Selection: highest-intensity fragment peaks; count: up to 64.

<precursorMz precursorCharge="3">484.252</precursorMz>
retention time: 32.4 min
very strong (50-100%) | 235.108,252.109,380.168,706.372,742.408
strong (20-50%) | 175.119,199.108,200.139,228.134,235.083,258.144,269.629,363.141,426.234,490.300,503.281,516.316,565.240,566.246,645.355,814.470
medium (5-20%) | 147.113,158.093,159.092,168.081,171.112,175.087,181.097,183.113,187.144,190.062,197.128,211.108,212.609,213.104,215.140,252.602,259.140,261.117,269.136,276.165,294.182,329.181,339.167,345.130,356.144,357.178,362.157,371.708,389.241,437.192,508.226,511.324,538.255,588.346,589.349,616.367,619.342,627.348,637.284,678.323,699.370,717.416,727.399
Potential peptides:
- NHQWAPTINIEK [very strong, 99%]
Modifications: none
Share of listed intensity explained: 37%
Bond coverage: 9 of 11
Organism: Madurella mycetomatis
Observed mass: 1449.734 Da
Residues whose order the peaks leave open: N1-H2, I10-E11
Fragment annotation:
y1	147.113
imm W	159.092
b2-NH3	235.083
b2	252.109
y2-H2O	258.144
internal TIN	329.181
internal NIE-H2O	339.167
internal NIE	357.178
b3-H2O	362.157
b3-NH3	363.141
b3	380.168
y3	389.241
internal PTIN	426.234
y4	503.281
a4	538.255
b4	566.246
y5	616.367
b5	637.284
y6	717.416
y7	814.470

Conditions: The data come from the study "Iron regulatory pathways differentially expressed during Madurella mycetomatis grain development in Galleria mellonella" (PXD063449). The sample was taken from Madurella mycetomatis. Protease for the digest: trypsin. For these measurements the instrument was Q Exactive and fragmentation was done by HCD.